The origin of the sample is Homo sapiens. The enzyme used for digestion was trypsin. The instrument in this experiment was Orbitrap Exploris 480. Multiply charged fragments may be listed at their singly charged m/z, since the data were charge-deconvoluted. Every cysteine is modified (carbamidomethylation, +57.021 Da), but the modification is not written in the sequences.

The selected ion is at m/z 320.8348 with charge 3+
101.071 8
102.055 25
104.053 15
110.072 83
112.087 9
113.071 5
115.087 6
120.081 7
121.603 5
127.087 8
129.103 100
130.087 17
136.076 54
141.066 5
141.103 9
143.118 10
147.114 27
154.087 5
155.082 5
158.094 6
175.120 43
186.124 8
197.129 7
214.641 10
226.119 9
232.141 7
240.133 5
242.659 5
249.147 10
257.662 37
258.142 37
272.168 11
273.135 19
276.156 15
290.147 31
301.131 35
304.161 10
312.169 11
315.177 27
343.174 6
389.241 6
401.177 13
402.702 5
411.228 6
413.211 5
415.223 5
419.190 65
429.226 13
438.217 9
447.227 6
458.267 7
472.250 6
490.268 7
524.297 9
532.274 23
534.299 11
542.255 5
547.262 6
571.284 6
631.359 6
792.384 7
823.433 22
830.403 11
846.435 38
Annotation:
m/z 110.072: H immonium
m/z 419.190: y3
m/z 136.076: Y immonium
m/z 175.120: y1
m/z 301.131: b2
m/z 290.147: y2
m/z 102.055: E immonium
m/z 532.274: y4
m/z 823.433: y6
m/z 273.135: a2
m/z 429.226: b3
m/z 401.177: y3-H2O
m/z 524.297: b4-H2O
m/z 112.087: R-NH3 immonium
m/z 158.094: y1-NH3
Peptide: HYKIEDR
Confidence: firm
Elemental formula: C42H65N13O13
Precursor mass error: +0.1 ppm
Bonds covered: 6 of 6
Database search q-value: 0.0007
Protein match: RNA transcription, translation and transport factor protein (RTRAF, Q9Y224)
Protein positions: 39-45
Measured neutral mass: 959.483 Da